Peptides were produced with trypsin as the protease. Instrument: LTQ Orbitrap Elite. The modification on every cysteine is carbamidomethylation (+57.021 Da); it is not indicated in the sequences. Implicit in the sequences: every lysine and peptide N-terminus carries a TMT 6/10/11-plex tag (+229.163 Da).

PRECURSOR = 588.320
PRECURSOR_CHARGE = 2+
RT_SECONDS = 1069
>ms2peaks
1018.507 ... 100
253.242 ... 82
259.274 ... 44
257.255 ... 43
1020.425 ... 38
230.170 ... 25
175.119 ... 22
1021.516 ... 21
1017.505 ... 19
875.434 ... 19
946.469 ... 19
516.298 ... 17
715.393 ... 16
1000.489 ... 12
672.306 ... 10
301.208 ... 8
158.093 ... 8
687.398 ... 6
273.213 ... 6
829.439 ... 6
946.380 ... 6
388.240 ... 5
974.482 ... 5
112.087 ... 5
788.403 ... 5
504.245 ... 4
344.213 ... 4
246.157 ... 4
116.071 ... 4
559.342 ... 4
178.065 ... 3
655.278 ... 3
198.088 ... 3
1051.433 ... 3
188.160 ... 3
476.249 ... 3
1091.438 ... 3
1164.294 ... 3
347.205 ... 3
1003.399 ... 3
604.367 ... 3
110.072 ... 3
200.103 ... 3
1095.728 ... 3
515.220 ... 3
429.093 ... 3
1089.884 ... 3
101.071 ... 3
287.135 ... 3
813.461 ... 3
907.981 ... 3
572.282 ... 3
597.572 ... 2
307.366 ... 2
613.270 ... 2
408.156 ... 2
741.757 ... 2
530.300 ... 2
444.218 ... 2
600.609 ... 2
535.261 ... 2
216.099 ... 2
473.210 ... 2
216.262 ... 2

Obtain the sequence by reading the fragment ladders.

The 2+ precursor ion, m/z 588.320, has neutral mass 1174.625 Da.

Reading the y ions from the C-terminus, with water plus a proton (19.018) as the start:
y1 175.119: +156.101 = R
y2 246.157: +71.038 = A
y3 347.205: +101.048 = T
y 788.403: +441.198 = a gap, left open
y 875.434: +87.031 = S
Intact peptide (MH+) less the final y ion: 300.20 = A with the terminal +229.16

b series read N-terminus first; origin at a proton (1.007):
b1 301.208: +300.201 = A with the terminal +229.16
b2 388.240: +87.032 = S
b3 516.298: +128.058 = Q
b5 715.393: +199.095 = a gap, perhaps A + Q
b6 829.439: +114.046 = N
From the last b ion to the whole peptide (MH+ - H2O): 328.18 = a gap, left open

The steps fix ASQ[gap 199.095]NTAR, where a mass stands for residues that they leave open.

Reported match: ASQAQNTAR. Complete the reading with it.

199.095: AQ, 199.096 by calculation
Its calculated mass is 1174.626 Da, and the precursor gives 1174.625.

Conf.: very strong, 99%
Ion assignments: 230.17 [tag ion], 175.12 [y1], 875.43 [y8], 516.30 [b3], 715.39 [b5], 301.21 [b1], 158.09 [y1-NH3], 687.40 [a5], 273.21 [a1], 829.44 [b6], 388.24 [b2], 112.09 [R-NH3 immonium], 788.40 [y7], 246.16 [y2], 347.21 [y3], 101.07 [Q immonium], 572.28 [y5-NH3], 444.22 [y4-NH3]